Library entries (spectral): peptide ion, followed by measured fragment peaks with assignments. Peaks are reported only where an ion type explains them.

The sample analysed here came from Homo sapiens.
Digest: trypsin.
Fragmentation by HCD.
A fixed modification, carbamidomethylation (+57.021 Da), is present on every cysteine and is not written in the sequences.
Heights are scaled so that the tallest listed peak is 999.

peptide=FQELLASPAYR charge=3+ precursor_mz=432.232
120.081 ; intensité 439 <imm(F)>
175.119 ; intensité 165 <y1>
253.640 ; intensité 555 <y4++>
258.109 ; intensité 49 <int. QE>
276.134 ; intensité 129 <b2>
321.155 ; intensité 45 <y2-NH3>
338.182 ; intensité 93 <y2>
371.193 ; intensité 51 <int. QEL>
405.176 ; intensité 186 <b3>
409.219 ; intensité 404 <y3>
506.273 ; intensité 999 <y4>
518.263 ; intensité 183 <b4>
593.303 ; intensité 321 <y5>
631.344 ; intensité 117 <b5>
646.329 ; intensité 147 <y6-H2O>
664.340 ; intensité 150 <y6>
759.412 ; intensité 43 <y7-H2O>
Reliability: high

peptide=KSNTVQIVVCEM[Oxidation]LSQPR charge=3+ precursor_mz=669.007
101.070 ; intensité 345 <imm(Q)>
133.042 ; intensité 305 <imm(C(cam))>
175.118 ; intensité 197 <y1>
272.170 ; intensité 632 <y2>
329.678 ; intensité 463 <b6++>
341.216 ; intensité 803 <int. VQI>
435.755 ; intensité 173 <b8++>
487.261 ; intensité 608 <y4>
530.298 ; intensité 289 <b5>
600.342 ; intensité 440 <y5>
658.352 ; intensité 842 <b6>
771.429 ; intensité 999 <b7>
870.503 ; intensité 661 <b8>
969.567 ; intensité 431 <b9>
972.452 ; intensité 521 <y8-CH4SO>
1036.455 ; intensité 657 <y8>
1135.517 ; intensité 565 <y9>
Reliability: high

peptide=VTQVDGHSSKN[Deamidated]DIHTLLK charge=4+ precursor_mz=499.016
110.072 ; intensité 713 <imm(H)>
129.103 ; intensité 999 <y1-H2O>
130.087 ; intensité 449 <y1-NH3>
147.113 ; intensité 691 <y1>
173.129 ; intensité 705 <a2>
183.114 ; intensité 270 <b2-H2O>
187.145 ; intensité 183 <y3++>
201.124 ; intensité 458 <b2>
223.157 ; intensité 311 <int. IH-CO>
230.114 ; intensité 533 <int. TQ>
251.152 ; intensité 471 <int. IH>
260.198 ; intensité 194 <y2>
306.199 ; intensité 210 <y5++>
362.738 ; intensité 387 <y6++>
420.256 ; intensité 190 <y7++>
474.331 ; intensité 206 <y4>
555.628 ; intensité 320 <y15+++>
611.392 ; intensité 217 <y5>
725.888 ; intensité 263 <y13++>
783.402 ; intensité 562 <y14++>
832.938 ; intensité 625 <y15++>
954.528 ; intensité 230 <y8>
Reliability: high

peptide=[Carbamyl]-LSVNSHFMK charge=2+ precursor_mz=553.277
110.071 ; intensité 95 <imm(H)>
120.081 ; intensité 160 <imm(F)>
129.102 ; intensité 999 <a1>
130.086 ; intensité 155 <y1-NH3>
147.112 ; intensité 289 <y1>
157.097 ; intensité 492 <b1>
159.113 ; intensité 129 <int. SV-CO>
187.107 ; intensité 83 <int. SV>
226.118 ; intensité 236 <b2-H2O>
244.129 ; intensité 191 <b2>
278.153 ; intensité 138 <y2>
325.187 ; intensité 135 <b3-H2O>
425.221 ; intensité 127 <y3>
431.716 ; intensité 203 <y7++>
475.231 ; intensité 307 <y8++>
486.211 ; intensité 82 <int. NSHF>
544.267 ; intensité 75 <b5>
544.758 ; intensité 101 <precursor-NH3++>
562.277 ; intensité 115 <y4>
649.311 ; intensité 213 <y5>
746.325 ; intensité 85 <y6-NH3>
763.354 ; intensité 731 <y6>
828.403 ; intensité 79 <b7>
862.421 ; intensité 346 <y7>
949.454 ; intensité 769 <y8>
Reliability: high